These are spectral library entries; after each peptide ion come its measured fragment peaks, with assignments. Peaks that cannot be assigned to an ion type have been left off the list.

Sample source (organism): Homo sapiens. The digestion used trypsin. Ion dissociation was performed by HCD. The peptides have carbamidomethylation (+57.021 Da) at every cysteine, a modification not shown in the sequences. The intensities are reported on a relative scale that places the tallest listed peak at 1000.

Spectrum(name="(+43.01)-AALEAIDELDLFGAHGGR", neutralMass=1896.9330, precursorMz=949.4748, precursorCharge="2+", mz_array=np.array([157.13, 158.09, 175.12, 185.13, 186.09, 243.13, 245.08, 271.18, 289.16, 299.17, 314.17, 358.16, 385.21, 409.19, 426.22, 428.21, 429.19, 497.26, 499.25, 554.28, 612.34, 701.35, 814.43, 929.46, 1042.54, 1153.57, 1171.58, 1268.61, 1269.59, 1286.61, 1399.70, 1453.71, 1470.73, 1581.77, 1599.78]), intensity_array=np.array([76, 70, 46, 105, 729, 252, 56, 231, 192, 816, 380, 51, 187, 64, 216, 961, 42, 93, 436, 313, 66, 311, 587, 411, 357, 77, 371, 49, 78, 1000, 519, 43, 519, 101, 317]), ann=["int AL-CO", "a2", "y1", "int AL", "b2", "int LE", "int DE", "a3", "y3", "b3", "int ALE", "int IDE", "int ALEA", "y4-NH3", "y4", "b4", "int EAID", "y5", "b5", "y6", "b6", "y7", "y8", "y9", "y10", "y11-H2O", "y11", "y12-H2O", "y12-NH3", "y12", "y13", "y14-NH3", "y14", "y15-H2O", "y15"])
Estimated confidence: high